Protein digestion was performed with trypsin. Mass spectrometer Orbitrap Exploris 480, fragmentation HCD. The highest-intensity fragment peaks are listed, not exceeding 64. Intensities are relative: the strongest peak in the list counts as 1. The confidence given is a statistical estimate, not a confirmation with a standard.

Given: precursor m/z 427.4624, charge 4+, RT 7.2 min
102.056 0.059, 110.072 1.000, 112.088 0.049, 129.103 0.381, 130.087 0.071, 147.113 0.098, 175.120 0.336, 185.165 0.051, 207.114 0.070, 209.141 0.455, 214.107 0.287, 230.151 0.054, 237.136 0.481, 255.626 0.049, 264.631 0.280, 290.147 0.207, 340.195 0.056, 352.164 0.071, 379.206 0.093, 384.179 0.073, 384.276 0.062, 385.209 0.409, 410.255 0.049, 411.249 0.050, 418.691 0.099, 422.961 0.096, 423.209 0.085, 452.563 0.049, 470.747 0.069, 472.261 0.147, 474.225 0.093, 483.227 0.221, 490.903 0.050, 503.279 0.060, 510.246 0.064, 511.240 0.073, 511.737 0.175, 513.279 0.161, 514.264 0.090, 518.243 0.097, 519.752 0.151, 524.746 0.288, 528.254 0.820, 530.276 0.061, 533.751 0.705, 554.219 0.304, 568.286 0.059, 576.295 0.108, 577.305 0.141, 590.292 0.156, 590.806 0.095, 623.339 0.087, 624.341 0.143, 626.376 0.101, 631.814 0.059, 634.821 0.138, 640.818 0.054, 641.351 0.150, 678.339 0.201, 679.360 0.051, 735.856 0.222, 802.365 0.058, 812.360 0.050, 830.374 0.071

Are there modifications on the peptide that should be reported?
No modifications to list.

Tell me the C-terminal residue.
That is arginine (R).

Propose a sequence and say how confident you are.
HVDSDGRPTTITHDR
Assignment confidence: 99%

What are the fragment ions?
immonium H 110.072
immonium R-NH3 112.088
y1 175.120
a2 209.141
y3++ 214.107
b2 237.136
y4-H2O++ 255.626
y4++ 264.631
y2 290.147
b3 352.164
b7++ 384.179
y10+++ 385.209
precursor-H2O++++ 422.961
precursor-NH3++++ 423.209
y12+++ 452.563
y8++ 470.747
b9-H2O++ 474.225
b9++ 483.227
y13+++ 490.903
y4-H2O 510.246
b10-H2O++ 524.746
y4 528.254
b10++ 533.751
b5 554.219
y10++ 577.305
b11++ 590.292
b12-H2O++ 631.814
y11++ 634.821
b12++ 640.818
y12++ 678.339
y13++ 735.856

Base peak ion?
At m/z 110.072 the ion is immonium H, which denotes the immonium ion of histidine.

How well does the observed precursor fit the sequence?
The calculated m/z is 427.4606, so the error is +4.3 ppm.

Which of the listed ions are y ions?
y1, y2, y3, y4, y8, y10, y11, y12 and y13.